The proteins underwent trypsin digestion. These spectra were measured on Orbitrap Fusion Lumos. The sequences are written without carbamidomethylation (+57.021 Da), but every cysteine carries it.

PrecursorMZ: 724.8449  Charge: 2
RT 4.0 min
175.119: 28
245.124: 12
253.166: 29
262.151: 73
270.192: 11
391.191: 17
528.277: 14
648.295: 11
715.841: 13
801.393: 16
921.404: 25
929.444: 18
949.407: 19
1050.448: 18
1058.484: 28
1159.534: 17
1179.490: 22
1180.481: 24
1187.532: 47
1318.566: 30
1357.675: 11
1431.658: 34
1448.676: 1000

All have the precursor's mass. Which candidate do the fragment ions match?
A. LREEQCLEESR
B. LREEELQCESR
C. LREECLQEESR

C: LREECLQEESR. b and y ions matched to peaks: 11 for A, 10 for B and 13 for C.

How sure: 0.99
Fragment ions:
y1	175.119
y2-17	245.124
b2-17	253.166
y2	262.151
b2	270.192
y3	391.191
b4	528.277
y5	648.295
p-18^2	715.841
b6	801.393
y7	921.404
b7	929.444
y8	1050.448
b8	1058.484
a9	1159.534
y9	1179.490
b9	1187.532
y10-17	1318.566
p	1448.676